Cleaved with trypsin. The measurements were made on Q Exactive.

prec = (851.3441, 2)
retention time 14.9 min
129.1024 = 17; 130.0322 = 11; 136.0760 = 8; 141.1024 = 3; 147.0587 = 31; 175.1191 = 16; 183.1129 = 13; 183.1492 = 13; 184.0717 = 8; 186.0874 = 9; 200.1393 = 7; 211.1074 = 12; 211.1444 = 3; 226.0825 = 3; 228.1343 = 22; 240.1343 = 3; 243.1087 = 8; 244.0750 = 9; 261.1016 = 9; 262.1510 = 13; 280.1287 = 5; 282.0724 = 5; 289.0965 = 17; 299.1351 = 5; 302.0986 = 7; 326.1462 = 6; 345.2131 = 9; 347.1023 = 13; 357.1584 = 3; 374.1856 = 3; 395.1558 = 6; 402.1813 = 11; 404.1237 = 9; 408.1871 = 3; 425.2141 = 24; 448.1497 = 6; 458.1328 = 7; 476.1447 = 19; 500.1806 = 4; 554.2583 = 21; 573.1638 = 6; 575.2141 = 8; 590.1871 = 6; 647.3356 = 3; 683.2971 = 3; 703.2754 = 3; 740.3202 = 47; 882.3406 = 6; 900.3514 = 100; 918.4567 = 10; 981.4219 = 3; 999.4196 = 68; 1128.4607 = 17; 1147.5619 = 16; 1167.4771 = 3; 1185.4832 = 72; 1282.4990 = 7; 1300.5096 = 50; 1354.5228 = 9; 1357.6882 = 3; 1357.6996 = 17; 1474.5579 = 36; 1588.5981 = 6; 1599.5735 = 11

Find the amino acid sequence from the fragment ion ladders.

The precursor at m/z 851.3441 with charge 2+ has a neutral mass of 1700.674 Da.

y series (read from the C-terminus; start 19.018, water plus a proton):
y1 175.1191: +156.1013 = R
y2 262.1510: +87.0319 = S
y3 425.2141: +163.0631 = Y
y4 554.2583: +129.0442 = E
y5 683.2971: +129.0388 = E
y6 740.3202: +57.0231 = G
y7 900.3514: +160.0312 = C(+57.02)
y8 999.4196: +99.0682 = V
y9 1128.4607: +129.0411 = E
y10 1185.4832: +57.0225 = G
y11 1300.5096: +115.0264 = D
y? 1474.5579: +174.0483 = possibly S + S
y? 1588.5981: +114.0402 = N
MH+ - last y ion: 113.08 = L/I

Series: b; read from: N-terminus; start: a proton (1.007):
b2 228.1343: +227.1270 = a gap that fits A + R, or L/I + N, or Q + V (order open)
b? 402.1813: +174.0470 = possibly S + S
b? 703.2754: +301.0941 = a gap that fits D + W (order open)

Reading, N- to C-terminus: LN[gap 174.0470]DGEVC[+57.0215]GEEYSR (unresolved stretches are given as masses). Leu and Ile weigh the same, so both are written L.

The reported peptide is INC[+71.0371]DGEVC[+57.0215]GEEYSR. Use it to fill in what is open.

174.0470 = C[+71.0371] (calculated 174.046)
The whole peptide comes to 1700.677 Da, against 1700.674 measured.

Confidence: 90%
Marked peaks:
mz,ion
175.1191,y1 +R
262.1510,y2 +S
425.2141,y3 +Y
554.2583,y4 +E
683.2971,y5 +E
740.3202,y6 +G
900.3514,y7 +C[+57.0215]
999.4196,y8 +V
1128.4607,y9 +E
1185.4832,y10 +G
1300.5096,y11 +D
1474.5579,y12 +C[+71.0371]
1588.5981,y13 +N
228.1343,b2 +IN
402.1813,b3 +C[+71.0371]
703.2754,b6 +DGE
408.1871,y3-NH3
882.3406,y7-H2O
1167.4771,y10-H2O
1282.4990,y11-H2O
211.1074,b2-NH3
500.1806,b4-NH3
200.1393,a2
374.1856,a3
261.1016,internal NC[+71.0371]-CO
289.0965,internal NC[+71.0371]
302.0986,internal DGE
347.1023,internal C[+71.0371]DG
404.1237,internal NC[+71.0371]D
476.1447,internal C[+71.0371]DGE
136.0760,Y immonium